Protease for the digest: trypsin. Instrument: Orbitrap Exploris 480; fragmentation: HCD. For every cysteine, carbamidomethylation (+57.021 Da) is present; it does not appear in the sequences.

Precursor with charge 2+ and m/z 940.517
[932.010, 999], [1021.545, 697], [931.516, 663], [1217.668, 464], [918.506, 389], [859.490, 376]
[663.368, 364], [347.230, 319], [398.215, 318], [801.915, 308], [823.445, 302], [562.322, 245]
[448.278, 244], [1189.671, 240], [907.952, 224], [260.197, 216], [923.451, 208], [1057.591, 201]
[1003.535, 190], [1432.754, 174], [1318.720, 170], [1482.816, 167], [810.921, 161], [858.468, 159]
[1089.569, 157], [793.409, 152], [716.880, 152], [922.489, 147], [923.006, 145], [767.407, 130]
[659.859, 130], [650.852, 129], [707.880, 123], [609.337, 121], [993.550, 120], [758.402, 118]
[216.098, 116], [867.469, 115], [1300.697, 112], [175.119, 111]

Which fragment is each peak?
y2 +LK 260.20 | y3 +S 347.23 | y4 +T 448.28 | y5 +N 562.32 | y6 +T 663.37 | y8 +PV 859.49 | y10 +PT 1057.59 | y15 1482.82 | b4 398.22 | b9 823.45 | b11 +PT 1021.55 | b13 +PV 1217.67 | b13(2+) 609.34 | b14 +T 1318.72 | b14(2+) 659.86 | b15 +N 1432.75 | b15(2+) 716.88 | b16(2+) +T 767.41 | b17(2+) +S 810.92 | b18(2+) +L 867.47 | b11-18 1003.54 | b14-18 1300.70 | b14-18(2+) 650.85 | b15-18(2+) 707.88 | b16-18(2+) 758.40 | b17-18(2+) 801.92 | a11 993.55 | a13 1189.67 | parent-18(2+) 931.52 | parent-17(2+) 932.01 | int(TN) 216.10

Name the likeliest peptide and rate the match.
PGSRPLGGTPTPVTNTSLK (99%)

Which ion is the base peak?
m/z 932.010 is parent-17(2+): the whole peptide after loss of ammonia.

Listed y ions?
y2, y3, y4, y5, y6, y8, y10 and y15.

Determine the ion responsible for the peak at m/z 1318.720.
What appears at m/z 1318.720 is b14, namely the first 14 residues (PGSRPLGGTPTPVT), charge 1+.